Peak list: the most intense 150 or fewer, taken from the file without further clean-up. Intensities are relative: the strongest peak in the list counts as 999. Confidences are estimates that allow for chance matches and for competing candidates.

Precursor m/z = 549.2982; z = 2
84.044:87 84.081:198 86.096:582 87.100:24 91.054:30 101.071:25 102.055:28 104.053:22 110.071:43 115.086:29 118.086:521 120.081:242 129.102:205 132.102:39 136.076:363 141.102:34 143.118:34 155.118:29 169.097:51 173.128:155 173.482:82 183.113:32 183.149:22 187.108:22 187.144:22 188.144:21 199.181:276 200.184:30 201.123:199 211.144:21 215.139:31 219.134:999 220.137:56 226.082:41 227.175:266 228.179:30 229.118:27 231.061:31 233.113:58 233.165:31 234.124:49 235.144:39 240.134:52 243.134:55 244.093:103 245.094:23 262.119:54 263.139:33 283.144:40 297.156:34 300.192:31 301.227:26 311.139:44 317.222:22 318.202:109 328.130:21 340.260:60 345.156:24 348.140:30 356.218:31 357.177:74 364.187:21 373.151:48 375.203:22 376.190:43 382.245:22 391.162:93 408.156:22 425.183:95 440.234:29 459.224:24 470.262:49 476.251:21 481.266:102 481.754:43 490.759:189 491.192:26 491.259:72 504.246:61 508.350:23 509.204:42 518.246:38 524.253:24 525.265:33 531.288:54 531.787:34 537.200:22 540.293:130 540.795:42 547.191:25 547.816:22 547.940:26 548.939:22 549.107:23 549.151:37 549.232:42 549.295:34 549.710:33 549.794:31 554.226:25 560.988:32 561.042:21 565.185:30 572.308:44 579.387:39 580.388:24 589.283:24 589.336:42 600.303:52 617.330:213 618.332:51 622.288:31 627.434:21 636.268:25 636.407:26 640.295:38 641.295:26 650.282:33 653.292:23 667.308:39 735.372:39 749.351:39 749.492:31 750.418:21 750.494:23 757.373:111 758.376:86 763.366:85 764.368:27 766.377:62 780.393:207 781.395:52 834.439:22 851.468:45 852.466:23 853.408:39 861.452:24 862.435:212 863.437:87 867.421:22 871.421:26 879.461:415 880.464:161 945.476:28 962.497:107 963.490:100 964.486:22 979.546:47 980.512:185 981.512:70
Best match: LLENFYVTV, 0.99
Mods: none
Mass error: +1.3 ppm
Explained intensity: 67%
Cleavages seen: 7 of 8
Peaks accounted for: immonium E-H2O (84.044) | immonium L/I (86.096) | immonium L/I isotope (87.100) | immonium E (102.055) | y1 (118.086) | immonium F (120.081) | immonium Y (136.076) | a2 (199.181) | a2 isotope (200.184) | y2-H2O (201.123) | int. LE-CO (215.139) | y2 (219.134) | y2 isotope (220.137) | int. EN-H2O (226.082) | b2 (227.175) | b2 isotope (228.179) | int. NF-CO (234.124) | int. YV-CO (235.144) | int. LE (243.134) | int. EN (244.093) | int. EN isotope (245.094) | int. NF (262.119) | int. YV (263.139) | int. FY-CO (283.144) | y3-H2O (300.192) | int. FY (311.139) | y3 (318.202) | b3 (356.218) | int. LEN (357.177) | int. YVT (364.187) | int. ENF-H2O (373.151) | int. ENF (391.162) | int. NFY (425.183) | b4 (470.262) | y4 (481.266) | int. LENF (504.246) | int. NFYV (524.253) | precursor-H2O 2+ (540.293) | precursor-H2O 2+ isotope (540.795) | precursor 2+ (549.295) | precursor 2+ isotope (549.794) | int. ENFY (554.226) | a5 (589.336) | b5-NH3 (600.303) | b5 (617.330) | b5 isotope (618.332) | b6-NH3 (763.366) | b6-NH3 isotope (764.368) | b6 (780.393) | b6 isotope (781.395) | a7 (851.468) | a7 isotope (852.466) | y7-H2O (853.408) | b7-H2O (861.452) | b7-NH3 (862.435) | b7-NH3 isotope (863.437) | y7 (871.421) | b7 (879.461) | b7 isotope (880.464) | b8-H2O (962.497) | b8 (980.512) | b8 isotope (981.512)
Probably co-isolated: LLLPAAGLDDV (2+), giving y2 (233.113) | b3 (340.260) | y3 (348.140) | b5 (508.350) | y5 (518.246) | b6 (579.387) | y6 (589.283) | b7 (636.407) | b8 (749.492) | y8 (757.373) | b10 (979.546)

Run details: Sample origin: Homo sapiens. The sample: run type: fraction series; strain: SK-N-MC expressing HLA-A*02:01; material: cells; health: Ewing sarcoma; treatment: interferon gamma; dose: 100 IU/mL; time: 24 h; extract: HLA class I peptides (bb7.2 immunoprecipitation); fraction: 10. Sample preparation did not include digestion with a protease. The instrument in this experiment was Orbitrap Fusion; ions were fragmented by HCD.